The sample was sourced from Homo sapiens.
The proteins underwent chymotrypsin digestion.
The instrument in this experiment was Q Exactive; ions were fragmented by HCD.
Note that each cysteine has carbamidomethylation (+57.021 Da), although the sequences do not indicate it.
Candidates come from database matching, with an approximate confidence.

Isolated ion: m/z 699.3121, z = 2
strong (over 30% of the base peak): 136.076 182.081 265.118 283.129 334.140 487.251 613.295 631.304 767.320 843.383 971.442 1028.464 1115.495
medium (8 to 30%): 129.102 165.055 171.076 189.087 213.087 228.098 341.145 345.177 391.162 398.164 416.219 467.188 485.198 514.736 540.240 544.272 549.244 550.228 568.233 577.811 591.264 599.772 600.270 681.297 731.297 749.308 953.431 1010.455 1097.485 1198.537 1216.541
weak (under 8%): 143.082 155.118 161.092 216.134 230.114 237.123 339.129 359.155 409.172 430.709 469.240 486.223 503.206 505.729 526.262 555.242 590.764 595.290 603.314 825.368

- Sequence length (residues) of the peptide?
  It contains 14 residues.

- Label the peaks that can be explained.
  182.081 y_1 +Y | 283.129 y_2 +T | 555.242 y_5 +QGS | 767.320 y_7 +PD | 216.134 b_2 +KS | 345.177 b_3 +E | 487.251 b_5 +AA | 544.272 b_6 +G | 631.304 b_7 +S | 843.383 b_9 +PD | 971.442 b_10 +Q | 486.223 b_10²⁺ | 1028.464 b_11 +G | 514.736 b_11²⁺ | 1115.495 b_12 +S | 1216.541 b_13 +T | 265.118 y_2-H2O | 409.172 y_4-H2O | 749.308 y_7-H2O | 469.240 b_5-H2O | 526.262 b_6-H2O | 613.295 b_7-H2O | 825.368 b_9-H2O | 953.431 b_10-H2O | 1010.455 b_11-H2O | 505.729 b_11-H2O²⁺ | 1097.485 b_12-H2O | 549.244 b_12-H2O²⁺ | 1198.537 b_13-H2O | 599.772 b_13-H2O²⁺ | 143.082 internal AA | 161.092 internal ST-CO | 171.076 internal ST-H2O | 189.087 internal ST | 213.087 internal PD | 341.145 internal PDQ | 359.155 internal SEAA | 398.164 internal PDQG | 485.198 internal PDQGS | 136.076 imm. Y | 600.270 b_13-H2O²⁺+i

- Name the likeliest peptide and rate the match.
  1) KSEAAGSPDQGSTY 99%